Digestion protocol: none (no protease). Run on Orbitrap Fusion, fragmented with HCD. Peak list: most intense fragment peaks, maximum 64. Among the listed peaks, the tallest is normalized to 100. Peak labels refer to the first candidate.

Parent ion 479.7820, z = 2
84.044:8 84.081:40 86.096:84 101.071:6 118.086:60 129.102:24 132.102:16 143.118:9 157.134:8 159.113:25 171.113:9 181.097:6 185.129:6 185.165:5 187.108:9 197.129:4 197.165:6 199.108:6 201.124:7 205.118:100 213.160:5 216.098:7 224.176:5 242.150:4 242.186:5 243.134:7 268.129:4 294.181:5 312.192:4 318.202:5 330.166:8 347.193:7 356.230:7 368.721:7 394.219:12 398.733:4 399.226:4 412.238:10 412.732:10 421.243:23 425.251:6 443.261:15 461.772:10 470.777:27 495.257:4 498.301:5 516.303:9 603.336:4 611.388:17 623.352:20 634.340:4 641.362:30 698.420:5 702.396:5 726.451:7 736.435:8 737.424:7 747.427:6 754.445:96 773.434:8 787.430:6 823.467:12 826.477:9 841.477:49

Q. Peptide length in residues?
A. A total of 9 residues.

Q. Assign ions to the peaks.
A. 118.086 (y(1)) | 205.118 (y(2)) | 318.202 (y(3)) | 516.303 (y(5)) | 603.336 (y(6)) | 242.186 (b(2)) | 356.230 (b(3)) | 443.261 (b(4)) | 641.362 (b(6)) | 754.445 (b(7)) | 841.477 (b(8)) | 421.243 (b(8)++) | 187.108 (y(2)-H2O) | 224.176 (b(2)-H2O) | 425.251 (b(4)-H2O) | 623.352 (b(6)-H2O) | 736.435 (b(7)-H2O) | 737.424 (b(7)-NH3) | 368.721 (b(7)-H2O++) | 823.467 (b(8)-H2O) | 412.238 (b(8)-H2O++) | 412.732 (b(8)-NH3++) | 726.451 (a(7)) | 470.777 (parent-H2O++) | 171.113 (internal PT-CO) | 181.097 (internal PT-H2O) | 199.108 (internal PT) | 201.124 (internal LS) | 294.181 (internal PTL-H2O) | 312.192 (internal PTL) | 399.226 (internal SPTL) | 84.081 (imm(K-NH3)) | 86.096 (imm(L/I))

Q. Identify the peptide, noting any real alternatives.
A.
* KLNSPTLSV (very strong)
Another precursor seems to contribute: KLAQGISQL (2+), giving 132.102 (y(1)) | 347.193 (y(3)) | 498.301 (b(5)) | 611.388 (b(6)) | 698.420 (b(7)) | 826.477 (b(8))